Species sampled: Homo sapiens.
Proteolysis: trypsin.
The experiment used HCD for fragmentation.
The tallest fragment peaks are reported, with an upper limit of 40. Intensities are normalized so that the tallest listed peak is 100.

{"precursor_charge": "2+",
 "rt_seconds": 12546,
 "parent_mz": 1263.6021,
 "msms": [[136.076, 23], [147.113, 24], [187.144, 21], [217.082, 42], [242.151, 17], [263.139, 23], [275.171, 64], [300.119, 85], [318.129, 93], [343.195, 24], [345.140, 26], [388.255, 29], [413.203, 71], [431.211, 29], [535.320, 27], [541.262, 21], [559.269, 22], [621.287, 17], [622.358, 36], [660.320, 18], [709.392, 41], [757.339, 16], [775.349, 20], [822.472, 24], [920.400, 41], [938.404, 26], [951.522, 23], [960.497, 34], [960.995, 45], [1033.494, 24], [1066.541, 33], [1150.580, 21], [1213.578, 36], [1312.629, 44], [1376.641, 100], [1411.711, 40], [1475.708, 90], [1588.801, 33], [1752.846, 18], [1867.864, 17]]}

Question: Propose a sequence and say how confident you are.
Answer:
1. SETIQTDYIVYM(ox)DELSSFIGAK | 0.99

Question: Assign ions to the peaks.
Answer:
- y(1), 147.113
- y(3), 275.171
- y(4), 388.255
- y(5), 535.320
- y(6), 622.358
- y(7), 709.392
- y(8), 822.472
- y(9), 951.522
- y(10), 1066.541
- y(11), 1213.578
- y(12), 1376.641
- y(13), 1475.708
- y(14), 1588.801
- b(2), 217.082
- b(3), 318.129
- b(4), 431.211
- b(5), 559.269
- b(6), 660.320
- b(7), 775.349
- b(8), 938.404
- y(13)-CH4SO, 1411.711
- b(3)-H2O, 300.119
- b(4)-H2O, 413.203
- b(5)-H2O, 541.262
- b(7)-H2O, 757.339
- b(8)-H2O, 920.400
- b(9)-H2O, 1033.494
- int. IQ, 242.151
- int. VY, 263.139
- int. TIQ, 343.195
- int. QTD, 345.140
- Imm-Y, 136.076

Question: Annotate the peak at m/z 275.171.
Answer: The peak at m/z 275.171 is y(3): the last 3 residues (GAK), charge 1+.

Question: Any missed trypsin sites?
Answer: No missed cleavages.